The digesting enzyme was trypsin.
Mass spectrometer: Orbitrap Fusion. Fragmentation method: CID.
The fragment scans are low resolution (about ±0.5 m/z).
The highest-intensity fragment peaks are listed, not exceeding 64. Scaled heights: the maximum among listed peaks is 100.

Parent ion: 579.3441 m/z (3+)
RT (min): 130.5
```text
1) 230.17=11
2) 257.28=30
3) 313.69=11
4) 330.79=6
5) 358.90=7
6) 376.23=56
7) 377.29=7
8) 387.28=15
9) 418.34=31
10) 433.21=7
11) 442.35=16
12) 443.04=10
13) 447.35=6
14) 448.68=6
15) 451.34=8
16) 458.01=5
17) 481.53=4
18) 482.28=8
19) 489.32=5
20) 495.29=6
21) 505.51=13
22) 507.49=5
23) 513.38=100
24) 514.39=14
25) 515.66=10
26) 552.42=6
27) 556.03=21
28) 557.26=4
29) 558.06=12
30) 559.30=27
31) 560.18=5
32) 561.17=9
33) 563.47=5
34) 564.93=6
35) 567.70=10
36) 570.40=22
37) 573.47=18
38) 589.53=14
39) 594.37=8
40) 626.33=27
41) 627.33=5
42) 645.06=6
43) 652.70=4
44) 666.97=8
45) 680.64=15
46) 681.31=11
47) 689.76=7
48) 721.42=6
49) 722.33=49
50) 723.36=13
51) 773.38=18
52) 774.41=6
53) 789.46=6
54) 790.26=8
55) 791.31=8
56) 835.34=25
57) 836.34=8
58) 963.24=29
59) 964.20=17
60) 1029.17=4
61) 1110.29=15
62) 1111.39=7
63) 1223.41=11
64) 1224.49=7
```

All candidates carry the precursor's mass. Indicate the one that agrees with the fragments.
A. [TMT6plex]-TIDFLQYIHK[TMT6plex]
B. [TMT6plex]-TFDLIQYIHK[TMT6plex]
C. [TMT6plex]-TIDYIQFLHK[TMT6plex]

(C)
b and y ions matched to peaks: 13 for A, 11 for B and 18 for C.

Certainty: 0.99
Peak assignments: y2 (513.38); y1 (376.23); b4 (722.33); b5^2 (418.34); y2^2 (257.28); y3 (626.33); b3 (559.30); b5 (835.34); b7^2 (556.03); parent-H2O^3 (573.47); y4 (773.38); b9^2 (680.64); y4^2 (387.28); y7^2 (589.53); y2 iso1 (514.39); b4 iso1 (723.36); y3^2 (313.69); b5 iso1 (836.34); b6^2 (482.28); y5^2 (451.34); y1 iso1 (377.29); y4 iso1 (774.41); y2-H2O (495.29); y3 iso1 (627.33); b3 iso1 (560.18)